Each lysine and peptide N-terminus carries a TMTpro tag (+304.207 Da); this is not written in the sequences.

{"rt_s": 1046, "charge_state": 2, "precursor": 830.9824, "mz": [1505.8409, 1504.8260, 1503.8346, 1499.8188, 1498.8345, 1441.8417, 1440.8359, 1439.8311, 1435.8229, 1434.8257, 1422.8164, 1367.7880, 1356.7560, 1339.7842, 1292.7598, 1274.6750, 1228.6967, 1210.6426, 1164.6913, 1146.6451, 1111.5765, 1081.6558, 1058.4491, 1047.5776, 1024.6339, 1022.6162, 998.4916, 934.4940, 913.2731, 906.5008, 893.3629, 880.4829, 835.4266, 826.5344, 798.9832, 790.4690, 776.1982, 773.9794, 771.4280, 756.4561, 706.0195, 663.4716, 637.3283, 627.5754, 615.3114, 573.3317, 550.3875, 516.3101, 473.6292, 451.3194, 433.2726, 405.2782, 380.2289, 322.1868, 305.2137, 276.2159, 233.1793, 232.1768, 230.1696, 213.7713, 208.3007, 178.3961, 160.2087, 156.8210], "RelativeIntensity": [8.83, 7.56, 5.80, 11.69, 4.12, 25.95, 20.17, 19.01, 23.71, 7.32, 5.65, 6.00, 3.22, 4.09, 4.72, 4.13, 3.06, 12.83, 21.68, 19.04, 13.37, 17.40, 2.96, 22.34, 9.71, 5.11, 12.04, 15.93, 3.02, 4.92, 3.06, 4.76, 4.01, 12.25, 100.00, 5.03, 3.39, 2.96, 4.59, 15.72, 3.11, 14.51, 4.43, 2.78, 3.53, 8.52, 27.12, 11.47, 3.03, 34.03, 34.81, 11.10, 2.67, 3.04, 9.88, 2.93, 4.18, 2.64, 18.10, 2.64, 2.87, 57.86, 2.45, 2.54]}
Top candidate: QM[Oxidation]GPTYIVK (prob. 99%)
Chemical formula: C63[13C]14H127N13[15N]4O20S
Calculated monoisotopic mass: 1659.9515 Da
Explained intensity: 56%
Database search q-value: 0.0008
Organism: Saccharomyces cerevisiae
Peak labels:
- tag ion, 305.2137
- a(1), 405.2782
- b(1), 433.2726
- y(1), 451.3194
- b(2)-64, 516.3101
- y(2), 550.3875
- b(3)-64, 573.3317
- b(3), 637.3283
- y(3), 663.4716
- b(5)-64, 771.4280
- prec-64^2, 798.9832
- y(4), 826.5344
- b(5), 835.4266
- b(6)-64, 934.4940
- b(6), 998.4916
- y(6), 1024.6339
- b(7)-64, 1047.5776
- y(7), 1081.6558
- b(7), 1111.5765
- b(8)-64, 1146.6451
- y(8)-64, 1164.6913
- b(8), 1210.6426
- y(8), 1228.6967

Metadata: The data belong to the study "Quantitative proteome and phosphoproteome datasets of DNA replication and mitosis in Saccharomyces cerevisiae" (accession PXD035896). The sample comes from Saccharomyces cerevisiae. The study profiles proteome and phosphoproteome changes during S-phase progression and mitotic arrest in budding yeast. Triplicate cultures were synchronized in G1 with alpha factor and released into fresh medium (harvested at 30 and 40 min, early and late S-phase) or into nocodazole (harvested at 90 min, mitotic arrest). Samples were multiplexed with TMT isobaric tags. Sample conditions: strain: W303; material: cells; genotype: wild type; medium: YEPD (yeast extract, peptone, glucose); method: TMT isobaric labelling. Cleavage enzyme: trypsin. Fragmentation: HCD.